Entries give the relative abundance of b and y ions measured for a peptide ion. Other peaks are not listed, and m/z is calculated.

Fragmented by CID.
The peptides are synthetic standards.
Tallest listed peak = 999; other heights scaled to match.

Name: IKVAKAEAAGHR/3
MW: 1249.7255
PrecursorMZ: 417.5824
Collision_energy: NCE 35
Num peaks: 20
175.1190 30 y1
242.1863 80 b2
256.1404 20 y5++
341.2547 30 b3
356.1803 30 y7++
369.1993 90 y3
370.7369 50 b7++
406.2554 20 b8++
412.2918 40 b4
420.2278 10 y8++
440.2365 50 y4
441.7740 40 b9++
455.7463 140 y9++
505.2805 999 y10++
511.2736 50 y5
538.8142 50 b11++
540.3868 10 b5
569.3280 210 y11++
640.3162 20 y6
711.3533 40 y7

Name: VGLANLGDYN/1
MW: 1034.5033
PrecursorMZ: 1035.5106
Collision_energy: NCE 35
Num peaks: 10
468.1725 10 y4
568.3453 156 b6
581.2566 135 y5
625.3668 42 b7
695.2995 416 y6
740.3937 510 b8
766.3366 208 y7
879.4207 104 y8
903.4570 999 b9
936.4421 42 y9

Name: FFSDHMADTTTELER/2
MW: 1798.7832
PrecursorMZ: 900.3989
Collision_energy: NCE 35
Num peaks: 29
304.1616 20 y2
417.2456 80 y3
497.2031 10 b4
546.2882 50 y4
634.2620 190 b5
647.3359 80 y5
652.3010 330 y11++
692.2797 20 b12++
709.8145 80 y12++
748.3835 120 y6
753.3304 270 y13++
765.3025 370 b6
813.3430 10 b14++
826.8647 110 y14++
836.3396 190 b7
849.4312 579 y7
951.3665 320 b8
964.4582 410 y8
1035.4952 999 y9
1052.4142 50 b9
1153.4619 30 b10
1166.5358 619 y10
1254.5095 20 b11
1303.5947 180 y11
1383.5521 110 b12
1418.6216 30 y12
1496.6362 60 b13
1505.6537 80 y13
1625.6788 90 b14

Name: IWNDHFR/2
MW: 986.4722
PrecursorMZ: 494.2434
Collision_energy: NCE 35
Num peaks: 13
175.1190 20 y1
300.1707 200 b2
322.1874 110 y2
344.6617 40 y5++
414.2136 30 b3
437.7014 569 y6++
459.2463 170 y3
529.2405 40 b4
574.2732 130 y4
666.2994 60 b5
688.3162 999 y5
813.3679 40 b6
874.3954 120 y6

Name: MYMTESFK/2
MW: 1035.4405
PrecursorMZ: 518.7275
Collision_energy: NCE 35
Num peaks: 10
294.1812 10 y2
295.1111 290 b2
381.2133 40 y3
426.1516 70 b3
453.2073 20 y7++
510.2558 130 y4
611.3035 210 y5
742.3440 999 y6
743.2739 280 b6
905.4073 250 y7

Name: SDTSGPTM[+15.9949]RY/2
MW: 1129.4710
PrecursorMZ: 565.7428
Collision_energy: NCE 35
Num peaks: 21
182.0812 20 y1
203.0663 60 b2
304.1139 160 b3
338.1823 130 y2
342.1627 50 y5++
370.6734 90 y6++
391.1460 90 b4
414.1895 120 y7++
448.1674 200 b5
464.7133 999 y8++
475.2058 190 b9++
485.2177 90 y3
522.2267 40 y9++
586.2654 30 y4
646.2679 40 b7
683.3181 669 y5
740.3396 869 y6
793.3033 50 b8
827.3716 420 y7
928.4193 110 y8
949.4044 40 b9

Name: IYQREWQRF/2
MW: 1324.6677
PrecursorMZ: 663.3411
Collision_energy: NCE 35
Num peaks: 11
322.1874 182 y2
450.2459 182 y3
525.2674 182 y7++
561.3143 363 b4
580.8016 999 b8++
606.7991 91 y8++
636.3253 818 y4
690.3569 545 b5
765.3679 454 y5
876.4363 363 b6
1004.4948 454 b7

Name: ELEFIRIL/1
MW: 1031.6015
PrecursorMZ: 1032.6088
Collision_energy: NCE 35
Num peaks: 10
372.1765 80 b3
401.2871 50 y3
514.3712 60 y4
519.2449 80 b4
632.3290 60 b5
661.4396 729 y5
788.4301 999 b6
790.4822 90 y6
901.5142 679 b7
903.5662 879 y7

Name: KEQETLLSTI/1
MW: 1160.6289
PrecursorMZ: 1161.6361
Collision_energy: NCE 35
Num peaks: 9
386.2034 10 b3
515.2460 50 b4
616.2937 60 b5
729.3777 310 b6
842.4618 999 b7
904.4986 20 y8
929.4938 629 b8
1030.5415 709 b9
1033.5411 10 y9

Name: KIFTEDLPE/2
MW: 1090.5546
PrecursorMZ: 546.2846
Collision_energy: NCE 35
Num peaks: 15
242.1863 10 b2
245.1132 709 y2
245.6548 50 b4++
358.1973 80 y3
389.2547 60 b3
424.2316 20 b7++
472.7580 180 b8++
473.2242 70 y4
490.3024 50 b4
602.2668 30 y5
619.3450 60 b5
703.3145 70 y6
734.3719 50 b6
847.4560 999 b7
850.3829 40 y7

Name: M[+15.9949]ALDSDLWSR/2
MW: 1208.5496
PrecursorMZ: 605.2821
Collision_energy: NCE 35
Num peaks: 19
175.1190 10 y1
219.0798 190 b2
262.1510 140 y2
332.1638 290 b3
447.1908 150 b4
448.2303 260 y3
496.2458 40 y8++
531.7643 20 y9++
534.2228 50 b5
561.3143 140 y4
649.2498 80 b6
676.3413 120 y5
762.3339 90 b7
763.3734 350 y6
878.4003 999 y7
948.4131 100 b8
991.4843 480 y8
1035.4452 30 b9
1062.5215 50 y9

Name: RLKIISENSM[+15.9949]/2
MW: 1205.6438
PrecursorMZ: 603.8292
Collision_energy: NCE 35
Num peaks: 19
253.0853 230 y2
270.1924 77 b2
367.1282 154 y3
398.2874 230 b3
420.7687 26 b7++
469.2366 102 y8++
477.7902 128 b8++
496.1708 77 y4
511.3715 461 b4
521.3062 230 b9++
583.2028 410 y5
624.4556 999 b5
696.2869 230 y6
711.4875 154 b6
809.3710 77 y7
840.5302 384 b7
937.4659 128 y8
954.5731 333 b8
1041.6051 179 b9

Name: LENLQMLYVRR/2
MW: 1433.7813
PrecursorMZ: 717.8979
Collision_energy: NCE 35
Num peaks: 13
243.1339 50 b2
357.1768 100 b3
470.2609 50 b4
483.2711 17 y7++
539.8131 83 y8++
593.3518 33 y4
596.8346 999 y9++
598.3195 67 b5
661.3559 67 y10++
706.4359 50 y5
837.4764 67 y6
965.5349 33 y7
1260.6769 283 b10